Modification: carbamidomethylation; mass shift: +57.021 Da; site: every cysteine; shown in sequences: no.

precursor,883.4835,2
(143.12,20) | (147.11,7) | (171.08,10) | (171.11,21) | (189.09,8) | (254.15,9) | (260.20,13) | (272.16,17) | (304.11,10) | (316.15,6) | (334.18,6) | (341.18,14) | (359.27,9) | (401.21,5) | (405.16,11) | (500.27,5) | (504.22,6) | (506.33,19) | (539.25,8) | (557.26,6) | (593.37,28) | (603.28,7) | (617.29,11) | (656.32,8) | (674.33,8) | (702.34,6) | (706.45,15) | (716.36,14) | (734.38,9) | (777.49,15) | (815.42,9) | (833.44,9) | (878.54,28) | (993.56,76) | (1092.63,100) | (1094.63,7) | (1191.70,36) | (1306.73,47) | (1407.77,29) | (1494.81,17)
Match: GLTSTDVVDTALSFVIK
Confidence: firm
Competing matches: none close
Modified residues: none; Calculated mass: 1764.9509 Da; Precursor mass error: +0.9 ppm; Bond coverage: 15 of 16; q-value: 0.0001; From protein: Adenylosuccinate lyase (purB, Q99SX9); Residues: 91-107; Measured neutral mass: 1764.952 Da; Order not shown by the fragments: G1-L2
Ions assigned:
(143.12,20) a2 | (147.11,7) y1 | (171.08,10) internal-TS-18 | (171.11,21) b2 | (189.09,8) internal-TS | (254.15,9) b3-18 | (260.20,13) y2 | (272.16,17) b3 | (304.11,10) internal-STD | (316.15,6) internal-TDV | (334.18,6) internal-SFV | (341.18,14) b4-18 | (359.27,9) y3 | (401.21,5) unassigned | (405.16,11) internal-TSTD | (500.27,5) unassigned | (504.22,6) unassigned | (506.33,19) y4 | (539.25,8) unassigned | (557.26,6) b6-18 | (593.37,28) y5 | (603.28,7) unassigned | (617.29,11) unassigned | (656.32,8) b7-18 | (674.33,8) b7 | (702.34,6) unassigned | (706.45,15) y6 | (716.36,14) unassigned | (734.38,9) unassigned | (777.49,15) y7 | (815.42,9) unassigned | (833.44,9) unassigned | (878.54,28) y8 | (993.56,76) y9 | (1092.63,100) y10 | (1094.63,7) unassigned | (1191.70,36) y11 | (1306.73,47) y12 | (1407.77,29) y13 | (1494.81,17) y14

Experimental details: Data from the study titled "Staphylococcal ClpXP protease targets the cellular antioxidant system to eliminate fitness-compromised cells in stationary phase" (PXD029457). Sample species: Staphylococcus aureus. The proteins underwent trypsin digestion. Instrument | Orbitrap Fusion Lumos.